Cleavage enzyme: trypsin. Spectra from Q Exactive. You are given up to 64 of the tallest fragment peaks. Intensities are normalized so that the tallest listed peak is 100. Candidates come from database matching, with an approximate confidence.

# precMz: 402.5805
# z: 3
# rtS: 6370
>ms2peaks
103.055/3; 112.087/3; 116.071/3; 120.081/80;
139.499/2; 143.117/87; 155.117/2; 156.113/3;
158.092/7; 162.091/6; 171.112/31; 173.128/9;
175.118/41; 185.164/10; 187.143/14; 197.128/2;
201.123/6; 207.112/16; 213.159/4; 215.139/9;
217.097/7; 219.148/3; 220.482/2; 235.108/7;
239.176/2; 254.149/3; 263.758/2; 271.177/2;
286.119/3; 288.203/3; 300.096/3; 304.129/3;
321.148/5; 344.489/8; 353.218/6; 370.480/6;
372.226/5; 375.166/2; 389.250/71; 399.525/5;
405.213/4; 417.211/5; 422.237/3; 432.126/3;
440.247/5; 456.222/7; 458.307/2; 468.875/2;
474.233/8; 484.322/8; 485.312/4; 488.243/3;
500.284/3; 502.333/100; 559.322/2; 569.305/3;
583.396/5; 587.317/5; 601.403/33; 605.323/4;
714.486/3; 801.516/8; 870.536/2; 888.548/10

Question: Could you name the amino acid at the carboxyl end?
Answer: R = arginine.

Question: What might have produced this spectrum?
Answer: AVFSSLVLTLR 99%

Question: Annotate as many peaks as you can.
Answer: 502.333 = y4, 143.117 = a2, 120.081 = immonium F, 389.250 = y3, 175.118 = y1, 601.403 = y5, 171.112 = b2, 207.112 = int(FS-CO), 187.143 = int(LT-CO), 888.548 = y8, 185.164 = int(LV-CO), 173.128 = int(SL-CO), 215.139 = int(LT), 484.322 = y4-H2O, 801.516 = y7, 474.233 = b5-H2O, 235.108 = int(FS), 217.097 = int(FS-H2O), 158.092 = y1-NH3, 201.123 = int(SL), 587.317 = b6-H2O, 372.226 = y3-NH3, 583.396 = y5-H2O, 485.312 = y4-NH3, 213.159 = int(LV), 605.323 = b6, 405.213 = b4, 288.203 = y2, 714.486 = y6, 112.087 = immonium R-NH3, 271.177 = y2-NH3, 197.128 = int(LT-H2O), 870.536 = y8-H2O

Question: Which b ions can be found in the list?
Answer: b2, b4 and b6.

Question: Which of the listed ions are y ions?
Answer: y1, y2, y3, y4, y5, y6, y7 and y8.

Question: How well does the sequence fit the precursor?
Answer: Theory gives m/z 402.5799; the error is then +1.4 ppm.